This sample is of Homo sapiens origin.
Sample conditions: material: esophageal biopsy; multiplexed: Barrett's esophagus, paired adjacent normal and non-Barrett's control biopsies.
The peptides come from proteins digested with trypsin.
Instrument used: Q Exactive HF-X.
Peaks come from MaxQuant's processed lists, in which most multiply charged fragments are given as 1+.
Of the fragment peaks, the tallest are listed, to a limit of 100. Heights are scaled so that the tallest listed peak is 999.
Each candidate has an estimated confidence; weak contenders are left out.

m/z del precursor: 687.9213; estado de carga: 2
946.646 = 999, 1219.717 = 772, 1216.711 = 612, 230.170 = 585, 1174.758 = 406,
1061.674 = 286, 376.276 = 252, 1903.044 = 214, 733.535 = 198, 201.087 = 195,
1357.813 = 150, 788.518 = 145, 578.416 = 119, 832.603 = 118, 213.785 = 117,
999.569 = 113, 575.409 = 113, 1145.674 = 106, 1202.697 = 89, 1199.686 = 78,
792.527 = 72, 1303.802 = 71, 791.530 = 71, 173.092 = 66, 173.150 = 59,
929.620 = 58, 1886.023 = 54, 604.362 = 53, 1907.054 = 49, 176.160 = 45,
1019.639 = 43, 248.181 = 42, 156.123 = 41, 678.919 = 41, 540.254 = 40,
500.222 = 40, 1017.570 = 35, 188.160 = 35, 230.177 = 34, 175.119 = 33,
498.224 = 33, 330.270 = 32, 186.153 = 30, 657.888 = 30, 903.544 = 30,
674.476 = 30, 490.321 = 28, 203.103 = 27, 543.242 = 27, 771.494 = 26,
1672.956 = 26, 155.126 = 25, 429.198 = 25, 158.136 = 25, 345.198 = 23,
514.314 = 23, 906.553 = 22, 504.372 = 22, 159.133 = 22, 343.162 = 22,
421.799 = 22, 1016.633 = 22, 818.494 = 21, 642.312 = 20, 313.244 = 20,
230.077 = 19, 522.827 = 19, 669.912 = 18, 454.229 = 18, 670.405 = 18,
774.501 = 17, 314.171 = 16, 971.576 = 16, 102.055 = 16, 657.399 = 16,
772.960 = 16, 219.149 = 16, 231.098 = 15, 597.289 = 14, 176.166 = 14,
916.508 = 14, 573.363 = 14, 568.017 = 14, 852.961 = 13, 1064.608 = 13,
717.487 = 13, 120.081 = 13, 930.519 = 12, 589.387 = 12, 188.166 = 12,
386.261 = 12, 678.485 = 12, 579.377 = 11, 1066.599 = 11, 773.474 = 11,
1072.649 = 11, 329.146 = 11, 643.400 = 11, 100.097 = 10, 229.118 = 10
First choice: AEIDNVK(+229.16)K(+229.16) (very high, 99%)
Modifications: a TMT 6/10/11-plex tag on K7 and a TMT 6/10/11-plex tag on K8 | Monoisotopic mass: 1373.8284 Da | Error: -0.3 ppm | Bond coverage: 7 of 7 | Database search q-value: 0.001 | Taxon: Homo sapiens | Order not shown by the fragments: none
Peak identities: [(946.646, "y4"), (230.170, "intact tag"), (1174.758, "y6"), (1061.674, "y5"), (376.276, "y1"), (733.535, "y2"), (201.087, "b2"), (832.603, "y3"), (999.569, "b7"), (1303.802, "y7"), (173.092, "a2"), (929.620, "y4-NH3"), (678.919, "precursor-H2O²⁺"), (543.242, "b5"), (429.198, "b4"), (343.162, "IDN internal"), (642.312, "b6"), (522.827, "y5-NH3²⁺"), (314.171, "b3"), (971.576, "a7"), (102.055, "imm(E)"), (329.146, "DNV internal"), (643.400, "y7-H2O²⁺")]